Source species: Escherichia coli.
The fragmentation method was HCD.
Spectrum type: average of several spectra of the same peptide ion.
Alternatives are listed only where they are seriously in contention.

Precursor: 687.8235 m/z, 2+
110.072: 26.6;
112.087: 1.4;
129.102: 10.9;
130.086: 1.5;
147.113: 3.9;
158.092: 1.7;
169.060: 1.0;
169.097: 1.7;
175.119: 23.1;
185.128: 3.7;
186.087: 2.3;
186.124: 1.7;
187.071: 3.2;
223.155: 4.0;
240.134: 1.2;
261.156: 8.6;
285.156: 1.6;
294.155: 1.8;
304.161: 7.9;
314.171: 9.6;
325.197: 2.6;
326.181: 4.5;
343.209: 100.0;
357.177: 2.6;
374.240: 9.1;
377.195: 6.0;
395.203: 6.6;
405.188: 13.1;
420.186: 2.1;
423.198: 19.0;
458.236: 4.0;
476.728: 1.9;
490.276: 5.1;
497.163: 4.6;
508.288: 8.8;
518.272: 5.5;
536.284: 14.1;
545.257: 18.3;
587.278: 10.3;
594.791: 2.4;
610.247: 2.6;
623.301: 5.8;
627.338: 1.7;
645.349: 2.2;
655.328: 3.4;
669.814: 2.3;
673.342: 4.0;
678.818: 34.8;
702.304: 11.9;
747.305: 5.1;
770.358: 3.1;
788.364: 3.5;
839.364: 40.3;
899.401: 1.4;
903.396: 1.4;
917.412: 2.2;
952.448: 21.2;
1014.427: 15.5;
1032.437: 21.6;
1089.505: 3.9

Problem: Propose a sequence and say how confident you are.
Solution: EGVHLHDEDPAR (confidence 0.99)

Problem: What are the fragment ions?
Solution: {"110.072": "imm(H)", "112.087": "imm(R-NH3)", "158.092": "y1-NH3", "169.060": "b2-H2O", "169.097": "internal PA", "175.119": "y1", "187.071": "b2", "294.155": "internal GVH", "325.197": "y3-H2O", "326.181": "y3-NH3", "343.209": "y3", "395.203": "a4", "405.188": "b4-H2O", "420.186": "y7++", "423.198": "b4", "458.236": "y4", "476.728": "y8++", "497.163": "internal HDED", "508.288": "a5", "518.272": "b5-H2O", "536.284": "b5", "545.257": "y9++", "587.278": "y5", "594.791": "y10++", "623.301": "y11++", "645.349": "a6", "655.328": "b6-H2O", "673.342": "b6", "678.818": "precursor-H2O++", "702.304": "y6", "770.358": "b7-H2O", "788.364": "b7", "839.364": "y7", "899.401": "b8-H2O", "917.412": "b8", "952.448": "y8", "1014.427": "b9-H2O", "1032.437": "b9", "1089.505": "y9"}

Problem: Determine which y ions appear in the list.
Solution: y1, y3, y4, y5, y6, y7, y8, y9, y10 and y11.